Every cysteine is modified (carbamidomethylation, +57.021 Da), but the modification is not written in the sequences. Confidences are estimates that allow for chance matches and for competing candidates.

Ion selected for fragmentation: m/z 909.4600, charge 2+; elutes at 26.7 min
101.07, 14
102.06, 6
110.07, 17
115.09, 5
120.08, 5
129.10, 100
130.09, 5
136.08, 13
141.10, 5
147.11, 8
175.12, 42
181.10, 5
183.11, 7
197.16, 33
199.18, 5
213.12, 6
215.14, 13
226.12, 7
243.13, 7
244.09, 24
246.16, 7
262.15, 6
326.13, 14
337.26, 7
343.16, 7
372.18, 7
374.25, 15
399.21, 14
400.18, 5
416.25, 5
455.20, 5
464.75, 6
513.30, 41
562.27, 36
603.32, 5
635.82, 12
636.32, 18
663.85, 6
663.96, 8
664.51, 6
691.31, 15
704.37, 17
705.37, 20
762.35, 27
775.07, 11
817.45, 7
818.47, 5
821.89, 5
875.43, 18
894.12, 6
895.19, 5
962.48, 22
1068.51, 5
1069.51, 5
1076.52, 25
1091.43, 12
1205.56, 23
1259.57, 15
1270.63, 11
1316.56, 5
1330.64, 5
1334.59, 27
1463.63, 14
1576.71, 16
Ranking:
- KILEEENSLAEYHSR (99%)
PTMs: none
Chemical formula: C78H124N22O28
Precursor mass error: +5.4 ppm
Explained intensity: 38%
Protein match: Activating signal cointegrator 1 (TRIP4, Q15650)
Order not shown by the fragments: K1-I2
Marked peaks:
  102.06 imm. E
  110.07 imm. H
  136.08 imm. Y
  175.12 y(1)
  262.15 y(2)
  337.26 b(3)-18
  372.18 internal-LEE
  399.21 y(3)
  562.27 y(4)
  691.31 y(5)
  762.35 y(6)
  875.43 y(7)
  962.48 y(8)
  1076.52 y(9)
  1205.56 y(10)
  1334.59 y(11)
  1463.63 y(12)
  1576.71 y(13)

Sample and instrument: Organism of origin: Homo sapiens. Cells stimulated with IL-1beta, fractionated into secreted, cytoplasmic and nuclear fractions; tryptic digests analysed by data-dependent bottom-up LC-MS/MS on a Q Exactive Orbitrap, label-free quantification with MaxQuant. Recorded for this sample: strain: HUVEC (primary human umbilical vein endothelial cells); material: endothelial cells; treatment: interleukin 1-beta; extract: nuclear protein fraction; method: label-free DDA, Q Exactive. Enzymatic digestion was performed using trypsin. Fragmentation technique: HCD.